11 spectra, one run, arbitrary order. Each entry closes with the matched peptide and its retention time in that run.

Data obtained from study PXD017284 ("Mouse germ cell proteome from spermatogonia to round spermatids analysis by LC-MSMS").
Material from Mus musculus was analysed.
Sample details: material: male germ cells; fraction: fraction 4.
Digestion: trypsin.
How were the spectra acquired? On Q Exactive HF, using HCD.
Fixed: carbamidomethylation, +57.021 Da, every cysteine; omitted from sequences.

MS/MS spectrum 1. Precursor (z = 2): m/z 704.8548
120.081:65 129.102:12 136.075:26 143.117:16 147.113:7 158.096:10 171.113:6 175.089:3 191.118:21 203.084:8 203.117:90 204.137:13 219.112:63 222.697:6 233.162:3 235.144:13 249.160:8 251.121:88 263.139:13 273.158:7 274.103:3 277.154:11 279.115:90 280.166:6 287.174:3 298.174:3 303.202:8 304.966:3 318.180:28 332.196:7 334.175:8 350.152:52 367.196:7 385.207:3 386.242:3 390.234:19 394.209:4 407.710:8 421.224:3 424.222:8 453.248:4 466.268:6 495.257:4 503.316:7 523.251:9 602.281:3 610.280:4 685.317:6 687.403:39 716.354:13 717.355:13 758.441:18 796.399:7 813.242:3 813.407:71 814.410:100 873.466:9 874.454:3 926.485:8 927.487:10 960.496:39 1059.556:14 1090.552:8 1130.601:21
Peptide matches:
1) FMAVSDAPSLSVGK	0.99
Marked peaks: y1 = 147.113, y2 = 204.137, y3 = 303.202, y4 = 390.234, y5 = 503.316, y7 = 687.403, y8 = 758.441, y9 = 873.466, y10 = 960.496, y11 = 1059.556, y12 = 1130.601, b2 = 279.115, b3 = 350.152, y1-H2O = 129.102, a2 = 251.121, AV-CO internal = 143.117, AV internal = 171.113, MA-CO internal = 175.089, MA internal = 203.084, SDA internal = 274.103, PSL-H2O internal = 280.166, PSL internal = 298.174, PSLS internal = 385.207, imm. F = 120.081
RT (min): 56.6

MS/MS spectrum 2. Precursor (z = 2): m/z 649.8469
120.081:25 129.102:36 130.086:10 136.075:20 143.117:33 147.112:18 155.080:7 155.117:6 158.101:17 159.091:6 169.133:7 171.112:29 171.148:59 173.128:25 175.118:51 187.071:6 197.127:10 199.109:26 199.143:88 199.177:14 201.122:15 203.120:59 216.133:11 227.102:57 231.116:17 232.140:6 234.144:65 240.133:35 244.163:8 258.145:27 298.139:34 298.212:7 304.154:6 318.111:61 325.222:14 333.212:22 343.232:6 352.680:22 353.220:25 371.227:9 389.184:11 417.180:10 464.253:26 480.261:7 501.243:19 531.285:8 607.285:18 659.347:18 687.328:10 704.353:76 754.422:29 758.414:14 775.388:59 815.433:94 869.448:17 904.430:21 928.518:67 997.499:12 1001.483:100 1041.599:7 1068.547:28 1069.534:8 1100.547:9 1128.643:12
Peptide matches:
1) VVVPEAPPGMFR	0.99
Marked peaks: y1 = 175.118, y6 = 704.353, y6++ = 352.680, y7 = 775.388, y8 = 904.430, y9 = 1001.483, y9++ = 501.243, y10 = 1100.547, b2 = 199.143, b3 = 298.212, y6-NH3 = 687.328, a2 = 171.148, PEA internal = 298.139, imm. F = 120.081
Likely also present: GLSIIGVQQIDR (2+, m/z 649.87): b2 = 171.112, b3 = 258.145, b4 = 371.227, y4 = 531.285, y5 = 659.347, y6 = 758.414, y7 = 815.433, y8 = 928.518, y9 = 1041.599
RT (min): 62.8

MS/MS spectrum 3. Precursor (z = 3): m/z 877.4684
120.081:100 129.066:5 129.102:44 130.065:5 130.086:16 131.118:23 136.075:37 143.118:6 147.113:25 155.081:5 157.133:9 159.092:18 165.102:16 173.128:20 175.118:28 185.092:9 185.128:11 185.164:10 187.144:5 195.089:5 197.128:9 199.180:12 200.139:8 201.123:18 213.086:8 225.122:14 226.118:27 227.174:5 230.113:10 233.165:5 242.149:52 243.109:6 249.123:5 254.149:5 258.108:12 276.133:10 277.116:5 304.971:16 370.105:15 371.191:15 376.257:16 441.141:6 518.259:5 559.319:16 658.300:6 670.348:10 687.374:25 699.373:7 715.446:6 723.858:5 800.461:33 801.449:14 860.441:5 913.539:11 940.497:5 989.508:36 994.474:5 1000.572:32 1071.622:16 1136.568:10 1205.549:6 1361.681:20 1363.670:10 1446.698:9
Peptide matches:
1) LQEFLQTLKDDDLASLLQNQAVK	0.99
Marked peaks: y1 = 147.113, y5 = 559.319, y6 = 687.374, y7 = 800.461, y8 = 913.539, y9 = 1000.572, y10 = 1071.622, b2 = 242.149, b3 = 371.191, b4 = 518.259, b7 = 860.441, b12 = 1446.698, b12++ = 723.858, y1-H2O = 129.102, y1-NH3 = 130.086, y6-NH3 = 670.348, y13-NH3++ = 699.373, b2-NH3 = 225.122, LA-CO internal = 157.133, SL-CO internal = 173.128, LA internal = 185.128, LL-CO internal = 199.180, SL internal = 201.123, LL internal = 227.174, QT internal = 230.113, QN internal = 243.109, EF-CO internal = 249.123, QE internal = 258.108, EF internal = 277.116, imm. F = 120.081
RT (min): 81.2

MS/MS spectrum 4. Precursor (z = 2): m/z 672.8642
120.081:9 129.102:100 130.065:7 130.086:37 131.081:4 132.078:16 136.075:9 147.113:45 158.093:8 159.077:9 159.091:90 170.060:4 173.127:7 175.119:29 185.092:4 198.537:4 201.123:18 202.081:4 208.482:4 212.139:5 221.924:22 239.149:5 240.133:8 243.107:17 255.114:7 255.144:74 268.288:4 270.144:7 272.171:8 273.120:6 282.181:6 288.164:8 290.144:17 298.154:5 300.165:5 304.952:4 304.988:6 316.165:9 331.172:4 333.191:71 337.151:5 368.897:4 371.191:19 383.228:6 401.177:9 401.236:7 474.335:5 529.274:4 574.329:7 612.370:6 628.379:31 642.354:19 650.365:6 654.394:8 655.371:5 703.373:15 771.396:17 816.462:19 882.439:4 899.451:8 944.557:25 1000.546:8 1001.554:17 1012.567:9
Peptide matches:
1) ASNQKIEQIWK	0.99
Marked peaks: y1 = 147.113, y2 = 333.191, y4 = 574.329, y5 = 703.373, y6 = 816.462, y7 = 944.557, b2 = 159.077, b3 = 273.120, b4 = 401.177, b5 = 529.274, b6 = 642.354, b7 = 771.396, b8 = 899.451, y1-H2O = 129.102, y1-NH3 = 130.086, y2-NH3 = 316.165, b3-H2O = 255.114, b8-NH3 = 882.439, a2 = 131.081, SN internal = 202.081, NQ internal = 243.107, IEQ internal = 371.191, imm. W = 159.091
RT (min): 39.2

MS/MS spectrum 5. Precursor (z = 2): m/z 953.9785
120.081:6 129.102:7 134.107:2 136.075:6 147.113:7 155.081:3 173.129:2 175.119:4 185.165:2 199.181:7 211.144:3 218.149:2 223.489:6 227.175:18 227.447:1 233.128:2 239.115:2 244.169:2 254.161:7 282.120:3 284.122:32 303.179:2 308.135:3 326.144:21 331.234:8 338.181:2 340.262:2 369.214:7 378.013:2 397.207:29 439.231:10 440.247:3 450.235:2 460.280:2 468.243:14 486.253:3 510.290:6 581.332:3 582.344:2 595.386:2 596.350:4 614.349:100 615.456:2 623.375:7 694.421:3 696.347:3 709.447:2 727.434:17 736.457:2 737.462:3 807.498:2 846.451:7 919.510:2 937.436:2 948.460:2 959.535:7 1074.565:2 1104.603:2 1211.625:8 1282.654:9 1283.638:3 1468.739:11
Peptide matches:
1) STHIWAHDLPGLFEQR	0.99
Marked peaks: y1 = 175.119, y2 = 303.179, y7 = 846.451, y8 = 959.535, y9 = 1074.565, y10 = 1211.625, y11 = 1282.654, y12 = 1468.739, b3 = 326.144, b4 = 439.231, b6 = 696.347, b3-H2O = 308.135, imm. F = 120.081
RT (min): 67.4

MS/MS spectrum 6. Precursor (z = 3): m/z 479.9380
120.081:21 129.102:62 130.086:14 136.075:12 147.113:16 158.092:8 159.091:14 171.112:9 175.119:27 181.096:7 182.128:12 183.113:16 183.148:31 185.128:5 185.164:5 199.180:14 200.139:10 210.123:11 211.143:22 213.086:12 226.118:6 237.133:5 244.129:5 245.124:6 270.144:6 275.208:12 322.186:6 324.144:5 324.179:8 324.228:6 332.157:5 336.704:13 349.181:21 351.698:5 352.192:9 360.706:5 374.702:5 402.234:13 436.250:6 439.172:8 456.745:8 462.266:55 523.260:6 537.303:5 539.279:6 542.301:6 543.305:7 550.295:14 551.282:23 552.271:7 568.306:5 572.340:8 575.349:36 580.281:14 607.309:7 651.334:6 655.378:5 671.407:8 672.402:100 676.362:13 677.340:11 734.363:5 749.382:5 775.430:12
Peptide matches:
1) QVKPDPTPLLSSR	0.99
Marked peaks: y1 = 175.119, y3 = 349.181, y4 = 462.266, y5 = 575.349, y6 = 672.402, y6++ = 336.704, y12++ = 655.378, b5 = 568.306, y1-NH3 = 158.092, y2-NH3 = 245.124, y3-NH3 = 332.157, b2-H2O = 210.123, b4-NH3 = 436.250, b5-H2O = 550.295, b5-NH3 = 551.282, b6-H2O++ = 324.179, b7-NH3 = 749.382, b7-H2O++ = 374.702, a2 = 200.139, PL-CO internal = 183.148, PL internal = 211.143, PD internal = 213.086, PLL internal = 324.228
RT (min): 38.5

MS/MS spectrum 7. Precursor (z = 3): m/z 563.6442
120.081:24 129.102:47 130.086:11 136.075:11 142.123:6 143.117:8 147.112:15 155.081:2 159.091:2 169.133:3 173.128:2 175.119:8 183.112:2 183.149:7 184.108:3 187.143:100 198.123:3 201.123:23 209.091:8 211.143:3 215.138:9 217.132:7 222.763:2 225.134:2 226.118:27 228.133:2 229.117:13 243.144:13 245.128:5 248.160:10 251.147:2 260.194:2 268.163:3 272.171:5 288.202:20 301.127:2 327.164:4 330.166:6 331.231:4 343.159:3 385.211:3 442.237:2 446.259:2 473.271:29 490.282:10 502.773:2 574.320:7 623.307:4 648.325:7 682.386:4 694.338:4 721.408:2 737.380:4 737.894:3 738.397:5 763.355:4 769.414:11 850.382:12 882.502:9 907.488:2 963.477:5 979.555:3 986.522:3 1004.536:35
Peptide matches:
1) TLDLNKPGLYTPQTK	0.99
Marked peaks: y1 = 147.112, y2 = 248.160, y4 = 473.271, y5 = 574.320, y6 = 737.380, y8 = 907.488, y9 = 1004.536, y9++ = 502.773, y13++ = 737.894, b2 = 215.138, b3 = 330.166, y1-H2O = 129.102, y1-NH3 = 130.086, y4-H2O++ = 228.133, y9-H2O = 986.522, a2 = 187.143, PG internal = 155.081, PQ-CO internal = 198.123, LD-CO internal = 201.123, PQ internal = 226.118, LD internal = 229.117, NK internal = 243.144, PGL internal = 268.163, TPQ internal = 327.164, DLN internal = 343.159, imm. Y = 136.075, y13++ isotope = 738.397
RT (min): 47.0

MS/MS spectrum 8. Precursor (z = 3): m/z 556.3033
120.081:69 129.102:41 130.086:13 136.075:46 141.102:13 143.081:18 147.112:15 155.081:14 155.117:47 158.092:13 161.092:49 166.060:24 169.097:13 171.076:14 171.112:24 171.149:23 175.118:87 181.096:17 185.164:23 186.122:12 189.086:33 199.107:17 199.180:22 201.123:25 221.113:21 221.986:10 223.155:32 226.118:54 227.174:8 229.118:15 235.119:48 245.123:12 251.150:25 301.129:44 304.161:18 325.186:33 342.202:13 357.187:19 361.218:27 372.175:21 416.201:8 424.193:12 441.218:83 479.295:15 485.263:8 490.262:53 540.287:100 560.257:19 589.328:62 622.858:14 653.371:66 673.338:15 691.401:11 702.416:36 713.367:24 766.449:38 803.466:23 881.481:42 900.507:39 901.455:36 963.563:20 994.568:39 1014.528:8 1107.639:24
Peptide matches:
1) TSPHHILDILVHER	0.99
Marked peaks: y1 = 175.118, y2 = 304.161, y3 = 441.218, y3++ = 221.113, y4 = 540.287, y5 = 653.371, y6 = 766.449, y7 = 881.481, y8 = 994.568, y9 = 1107.639, y10++ = 622.858, b2 = 189.086, b5 = 560.257, b6 = 673.338, b8 = 901.455, b9 = 1014.528, y1-NH3 = 158.092, y3-NH3 = 424.193, b2-H2O = 171.076, a2 = 161.092, ILD internal = 342.202, PHH internal = 372.175, PHHI internal = 485.263, PHHILD internal = 713.367
RT (min): 54.1

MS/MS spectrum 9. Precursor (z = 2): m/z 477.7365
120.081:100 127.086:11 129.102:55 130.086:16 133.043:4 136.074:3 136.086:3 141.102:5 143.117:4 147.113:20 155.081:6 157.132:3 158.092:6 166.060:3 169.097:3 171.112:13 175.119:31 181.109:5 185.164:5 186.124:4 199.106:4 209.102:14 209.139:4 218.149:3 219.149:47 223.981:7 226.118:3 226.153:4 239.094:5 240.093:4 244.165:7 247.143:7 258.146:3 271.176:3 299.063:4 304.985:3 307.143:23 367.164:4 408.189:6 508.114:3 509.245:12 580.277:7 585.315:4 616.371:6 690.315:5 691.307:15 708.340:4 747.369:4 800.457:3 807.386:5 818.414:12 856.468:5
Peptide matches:
1) FVQATTCK	0.99
Marked peaks: y1 = 147.113, y2 = 307.143, y3 = 408.189, y4 = 509.245, y5 = 580.277, y6 = 708.340, b2 = 247.143, y1-H2O = 129.102, y1-NH3 = 130.086, y6-H2O = 690.315, y6-NH3 = 691.307, a2 = 219.149, imm. F = 120.081, imm. C(cam) = 133.043
RT (min): 17.0

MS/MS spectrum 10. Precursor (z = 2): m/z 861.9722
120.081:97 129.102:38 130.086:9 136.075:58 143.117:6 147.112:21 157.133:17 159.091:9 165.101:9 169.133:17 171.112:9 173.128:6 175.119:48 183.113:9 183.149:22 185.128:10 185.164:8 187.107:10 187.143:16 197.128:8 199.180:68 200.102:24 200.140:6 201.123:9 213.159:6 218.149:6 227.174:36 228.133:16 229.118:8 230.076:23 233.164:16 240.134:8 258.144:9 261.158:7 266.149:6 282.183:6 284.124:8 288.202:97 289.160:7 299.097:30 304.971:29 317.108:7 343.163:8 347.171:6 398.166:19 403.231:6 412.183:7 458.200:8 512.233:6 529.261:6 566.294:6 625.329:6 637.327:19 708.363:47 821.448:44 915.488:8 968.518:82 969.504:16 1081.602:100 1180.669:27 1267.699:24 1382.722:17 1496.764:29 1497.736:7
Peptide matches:
1) LLNDSVLFLAAYDLR	0.99
Marked peaks: y1 = 175.119, y2 = 288.202, y3 = 403.231, y4 = 566.294, y5 = 637.327, y6 = 708.363, y7 = 821.448, y8 = 968.518, y9 = 1081.602, y10 = 1180.669, y11 = 1267.699, y12 = 1382.722, y13 = 1496.764, b2 = 227.174, a2 = 199.180, LA-CO internal = 157.133, LA internal = 185.128, VL-CO internal = 185.164, SV internal = 187.107, LN-CO internal = 200.140, DL-CO internal = 201.123, VL internal = 213.159, LN internal = 228.133, DL internal = 229.118, ND internal = 230.076, LF-CO internal = 233.164, LF internal = 261.158, NDS-H2O internal = 299.097, NDS internal = 317.108, LND internal = 343.163, imm. F = 120.081, imm. Y = 136.075
RT (min): 85.2

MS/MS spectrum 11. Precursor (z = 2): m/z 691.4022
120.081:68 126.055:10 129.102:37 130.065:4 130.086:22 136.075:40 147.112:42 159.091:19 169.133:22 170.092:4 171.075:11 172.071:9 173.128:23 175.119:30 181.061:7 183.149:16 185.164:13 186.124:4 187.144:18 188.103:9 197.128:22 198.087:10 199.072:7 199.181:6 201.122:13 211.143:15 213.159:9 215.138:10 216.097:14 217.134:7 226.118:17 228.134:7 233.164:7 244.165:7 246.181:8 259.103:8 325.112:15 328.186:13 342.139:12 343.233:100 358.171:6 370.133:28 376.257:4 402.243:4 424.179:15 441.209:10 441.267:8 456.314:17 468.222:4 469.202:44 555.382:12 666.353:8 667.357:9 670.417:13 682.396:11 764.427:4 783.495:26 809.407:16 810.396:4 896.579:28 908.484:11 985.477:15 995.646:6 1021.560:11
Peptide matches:
1) QSGNVLLDVLPVK	0.99
Marked peaks: y1 = 147.112, y2 = 246.181, y3 = 343.233, y4 = 456.314, y5 = 555.382, y6 = 670.417, y7 = 783.495, y8 = 896.579, y9 = 995.646, b2 = 216.097, y1-H2O = 129.102, y1-NH3 = 130.086, b2-H2O = 198.087, b2-NH3 = 199.072, b4-NH3 = 370.133, b5-H2O = 468.222, b5-NH3 = 469.202, b8-H2O = 809.407, b8-NH3 = 810.396, b9-H2O = 908.484, b10-H2O = 1021.560, a2 = 188.103, parent-H2O++ = 682.396, PV-CO internal = 169.133, GN internal = 172.071, LP-CO internal = 183.149, VL-CO internal = 185.164, PV internal = 197.128, LP internal = 211.143, VL internal = 213.159, SGN internal = 259.103, LDV internal = 328.186, SGNV internal = 358.171, VLLD internal = 441.267
RT (min): 77.8